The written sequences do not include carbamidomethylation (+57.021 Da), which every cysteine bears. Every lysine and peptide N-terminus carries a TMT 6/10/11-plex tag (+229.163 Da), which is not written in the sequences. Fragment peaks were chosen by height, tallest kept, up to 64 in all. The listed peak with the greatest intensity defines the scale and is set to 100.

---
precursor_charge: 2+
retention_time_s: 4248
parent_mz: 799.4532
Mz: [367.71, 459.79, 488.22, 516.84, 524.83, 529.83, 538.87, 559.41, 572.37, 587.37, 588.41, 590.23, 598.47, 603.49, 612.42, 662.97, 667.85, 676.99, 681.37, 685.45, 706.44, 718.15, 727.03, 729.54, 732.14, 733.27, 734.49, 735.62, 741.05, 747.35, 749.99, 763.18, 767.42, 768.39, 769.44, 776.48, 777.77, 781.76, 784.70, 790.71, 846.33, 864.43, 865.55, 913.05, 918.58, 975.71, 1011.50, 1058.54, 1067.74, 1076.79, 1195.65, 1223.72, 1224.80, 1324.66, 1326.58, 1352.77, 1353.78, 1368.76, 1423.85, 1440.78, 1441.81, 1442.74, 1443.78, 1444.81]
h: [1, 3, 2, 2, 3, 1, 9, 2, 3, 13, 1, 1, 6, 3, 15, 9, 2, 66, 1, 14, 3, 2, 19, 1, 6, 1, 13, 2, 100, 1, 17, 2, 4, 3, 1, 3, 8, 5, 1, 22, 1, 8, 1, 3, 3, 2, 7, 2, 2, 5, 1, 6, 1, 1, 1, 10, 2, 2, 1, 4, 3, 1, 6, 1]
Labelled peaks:
y7 767.42
y8 +P 864.43
y9 +F 1011.50
b1 +K 587.37
b2 +F 734.49
b4 +PS 918.58
b5 +G 975.71
b6 +T 1076.79
b6^2 538.87
b7 +F 1223.72
b7^2 612.42
b8 +E 1352.77
b8^2 676.99
b9^2 +Q 741.05
b6-H2O 1058.54
a2 706.44
precursor-H2O^2 790.71
b1 M+1 588.41
b2 M+1 735.62
y8 M+1 865.55
b7 M+1 1224.80
b8 M+1 1353.78
Peptide candidates:
* KFPSGTFEQV [0.99]
PTMs: only the fixed ones; Mass error: +0.1 ppm; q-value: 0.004; Source protein: Vitamin D-binding protein (GC, P02774); Protein's organism: Homo sapiens; Measured neutral mass: 1596.892 Da; Termini: one end was not made by the enzyme; Residues the ladder does not order: none

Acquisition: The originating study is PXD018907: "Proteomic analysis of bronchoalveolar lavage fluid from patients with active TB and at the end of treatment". Sample from Homo sapiens. Conditions of this sample: material: bronchoalveolar lavage fluid supernatant; mixed groups: active TB pretreatment and end of treatment in one TMT set; extract: albumin and IgG depleted, C18 StageTip fractionated peptides; fraction: fraction 5. Protein cleavage by trypsin. MS/MS on Orbitrap Fusion Lumos, fragmentation by CID. Low-resolution MS/MS; allow 0.5 m/z on fragment masses.